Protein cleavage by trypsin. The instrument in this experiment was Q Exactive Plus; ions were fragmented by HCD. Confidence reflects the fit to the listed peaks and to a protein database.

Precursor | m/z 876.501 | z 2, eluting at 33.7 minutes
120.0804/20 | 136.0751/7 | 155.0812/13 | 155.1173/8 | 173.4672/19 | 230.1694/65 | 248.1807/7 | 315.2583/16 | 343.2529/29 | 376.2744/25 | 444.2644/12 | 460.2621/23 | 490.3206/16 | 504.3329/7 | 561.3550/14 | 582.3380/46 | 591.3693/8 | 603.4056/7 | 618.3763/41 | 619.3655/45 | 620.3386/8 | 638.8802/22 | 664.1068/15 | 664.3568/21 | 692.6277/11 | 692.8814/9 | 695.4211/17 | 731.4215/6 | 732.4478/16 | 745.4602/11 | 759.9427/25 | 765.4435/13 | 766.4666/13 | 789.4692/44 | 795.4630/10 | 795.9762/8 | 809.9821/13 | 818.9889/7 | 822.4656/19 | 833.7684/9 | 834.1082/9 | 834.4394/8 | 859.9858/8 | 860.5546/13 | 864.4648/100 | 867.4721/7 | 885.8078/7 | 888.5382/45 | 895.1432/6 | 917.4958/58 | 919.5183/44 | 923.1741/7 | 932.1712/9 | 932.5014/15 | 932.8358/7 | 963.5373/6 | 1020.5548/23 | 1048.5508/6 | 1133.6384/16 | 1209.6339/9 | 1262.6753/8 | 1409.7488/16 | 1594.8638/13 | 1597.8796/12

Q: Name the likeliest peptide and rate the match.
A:
  [+229.1629]-LFELGVPFK[+229.1629]ED (prob. 99%)

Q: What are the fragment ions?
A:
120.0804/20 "immonium F" | 136.0751/7 "?" | 155.0812/13 "?" | 155.1173/8 "?" | 173.4672/19 "?" | 230.1694/65 "tag ion" | 248.1807/7 "?" | 315.2583/16 "a1" | 343.2529/29 "b1" | 376.2744/25 "?" | 444.2644/12 "?" | 460.2621/23 "?" | 490.3206/16 "b2" | 504.3329/7 "?" | 561.3550/14 "?" | 582.3380/46 "?" | 591.3693/8 "a3" | 603.4056/7 "?" | 618.3763/41 "?" | 619.3655/45 "b3" | 620.3386/8 "y3" | 638.8802/22 "?" | 664.1068/15 "?" | 664.3568/21 "?" | 692.6277/11 "?" | 692.8814/9 "?" | 695.4211/17 "?" | 731.4215/6 "?" | 732.4478/16 "b4" | 745.4602/11 "b9^2" | 759.9427/25 "?" | 765.4435/13 "?" | 766.4666/13 "?" | 789.4692/44 "b5" | 795.4630/10 "?" | 795.9762/8 "?" | 809.9821/13 "b10^2" | 818.9889/7 "?" | 822.4656/19 "?" | 833.7684/9 "?" | 834.1082/9 "?" | 834.4394/8 "?" | 859.9858/8 "?" | 860.5546/13 "?" | 864.4648/100 "y5" | 867.4721/7 "?" | 885.8078/7 "?" | 888.5382/45 "b6" | 895.1432/6 "?" | 917.4958/58 "?" | 919.5183/44 "?" | 923.1741/7 "?" | 932.1712/9 "?" | 932.5014/15 "?" | 932.8358/7 "?" | 963.5373/6 "y6" | 1020.5548/23 "y7" | 1048.5508/6 "?" | 1133.6384/16 "y8" | 1209.6339/9 "?" | 1262.6753/8 "y9" | 1409.7488/16 "y10" | 1594.8638/13 "?" | 1597.8796/12 "?"

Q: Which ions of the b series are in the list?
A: b1, b2, b3, b4, b5, b6, b9 and b10.

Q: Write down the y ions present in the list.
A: y3, y5, y6, y7, y8, y9 and y10.

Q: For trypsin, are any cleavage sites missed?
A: missed=1; after K9.

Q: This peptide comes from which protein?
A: Peroxidase (CTHT_0054130, G0SBM7, Chaetomium thermophilum), residues 334 to 344.